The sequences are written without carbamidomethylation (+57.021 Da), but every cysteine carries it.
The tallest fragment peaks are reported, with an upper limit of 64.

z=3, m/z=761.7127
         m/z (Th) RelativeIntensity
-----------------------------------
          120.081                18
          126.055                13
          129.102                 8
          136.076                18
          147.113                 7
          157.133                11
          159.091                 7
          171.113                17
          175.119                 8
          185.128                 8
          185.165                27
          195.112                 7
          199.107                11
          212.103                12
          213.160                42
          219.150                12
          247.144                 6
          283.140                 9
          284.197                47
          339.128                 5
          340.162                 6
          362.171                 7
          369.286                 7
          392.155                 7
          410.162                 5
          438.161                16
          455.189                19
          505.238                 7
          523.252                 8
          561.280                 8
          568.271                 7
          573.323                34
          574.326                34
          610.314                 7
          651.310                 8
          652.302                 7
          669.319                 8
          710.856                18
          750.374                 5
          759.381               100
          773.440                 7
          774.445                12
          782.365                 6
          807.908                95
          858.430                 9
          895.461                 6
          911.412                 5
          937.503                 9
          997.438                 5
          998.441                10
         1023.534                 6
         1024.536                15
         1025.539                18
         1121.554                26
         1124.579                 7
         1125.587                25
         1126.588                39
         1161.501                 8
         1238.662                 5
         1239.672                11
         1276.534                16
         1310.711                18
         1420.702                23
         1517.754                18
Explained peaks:
759.381  y12++
807.908  y13++
1121.554  y8+
1420.702  y11+
455.189  b5+
1517.754  y12+
710.856  y11++
120.081  imm. F
171.113  internal-TP-CO
438.161  b5-NH3+
212.103  internal-PN
199.107  internal-TP
157.133  internal-AL-CO
283.140  internal-PNA
858.430  y14++
175.119  y1+
651.310  b7-H2O+
561.280  y8++
669.319  b7+
185.128  internal-AL
195.112  internal-PP
568.271  b6+
610.314  y4+
159.091  imm. W
340.162  internal-GPNA
895.461  y6+
750.374  y12-H2O++
Leading candidate: DGPNALTPPPTTPEWVKFCR
Conf.: very likely, 90%
Next best: none close
Theoretical neutral mass: 2282.1154 Da
Precursor error: +0.4 ppm
Share of listed intensity explained: 48%
Cleavages seen: 9 of 19
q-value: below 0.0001
Observed mass: 2282.116 Da
Looks chimeric with: VLAITSYSIPESIK, charge 2, m/z 760.93; its peaks: y1+ 147.113, b2+ 213.160, b3+ 284.197, y5+ 573.323, y7+ 773.440, y9+ 1023.534, y10+ 1124.579

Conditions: Biological source: Mus musculus. Experimental condition: genotype: wild type; material: intestine; extract: integral membrane fraction (carbonate-extracted); time: adult. The peptides come from proteins digested with trypsin.